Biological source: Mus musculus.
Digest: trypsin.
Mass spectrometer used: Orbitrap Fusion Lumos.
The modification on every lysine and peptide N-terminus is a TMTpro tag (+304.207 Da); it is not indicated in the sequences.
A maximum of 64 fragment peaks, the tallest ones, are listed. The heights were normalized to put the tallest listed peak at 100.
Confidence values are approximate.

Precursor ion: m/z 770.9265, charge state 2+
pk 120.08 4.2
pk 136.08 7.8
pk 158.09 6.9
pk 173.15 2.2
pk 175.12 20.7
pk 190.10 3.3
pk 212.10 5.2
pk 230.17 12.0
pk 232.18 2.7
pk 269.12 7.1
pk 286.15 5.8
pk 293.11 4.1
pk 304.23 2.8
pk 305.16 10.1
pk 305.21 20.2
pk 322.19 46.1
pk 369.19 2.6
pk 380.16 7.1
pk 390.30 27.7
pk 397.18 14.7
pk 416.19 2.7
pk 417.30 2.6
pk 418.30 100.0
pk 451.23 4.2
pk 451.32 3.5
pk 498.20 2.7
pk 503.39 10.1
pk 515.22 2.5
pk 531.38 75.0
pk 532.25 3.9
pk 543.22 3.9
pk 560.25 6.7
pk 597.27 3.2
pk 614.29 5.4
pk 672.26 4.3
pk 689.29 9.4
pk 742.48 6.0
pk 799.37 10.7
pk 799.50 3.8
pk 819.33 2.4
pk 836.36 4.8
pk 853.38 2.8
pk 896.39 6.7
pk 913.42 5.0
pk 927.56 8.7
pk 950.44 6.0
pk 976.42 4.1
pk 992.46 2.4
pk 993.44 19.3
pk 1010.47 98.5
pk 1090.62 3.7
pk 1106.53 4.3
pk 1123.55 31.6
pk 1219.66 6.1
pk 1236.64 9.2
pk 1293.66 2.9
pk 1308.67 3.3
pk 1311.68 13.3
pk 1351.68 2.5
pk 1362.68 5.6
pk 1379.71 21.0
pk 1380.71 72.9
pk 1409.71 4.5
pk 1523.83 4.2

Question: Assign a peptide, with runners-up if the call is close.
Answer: LIPNGQYEFR
Match confidence: 0.99
Also possible: none close

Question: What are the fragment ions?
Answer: y1 (175.12), y2 (322.19), y3 (451.23), y4 (614.29), y6 (799.37), y7 (913.42), y8 (1010.47), y9 (1123.55), b1 (418.30), b2 (531.38), b4 (742.48), b5 (799.50), b6 (927.56), b7 (1090.62), b8 (1219.66), y1-NH3 (158.09), y2-NH3 (305.16), y4-NH3 (597.27), y7-NH3 (896.39), y8-H2O (992.46), y8-NH3 (993.44), y9-NH3 (1106.53), a1 (390.30), a2 (503.39), int. PN (212.10), int. PNG (269.12), int. YE (293.11), int. PNGQ (397.18), int. PNGQY (560.25), int. PNGQYE (689.29), Imm-F (120.08), Imm-Y (136.08), whole tag (305.21)

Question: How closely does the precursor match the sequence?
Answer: Theory gives m/z 770.9258; the error is then +0.9 ppm.

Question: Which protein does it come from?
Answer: Titin (Ttn, A2ASS6), residues 17352 to 17361.

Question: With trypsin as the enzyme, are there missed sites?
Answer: No missed sites.

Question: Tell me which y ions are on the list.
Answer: y1, y2, y3, y4, y6, y7, y8 and y9.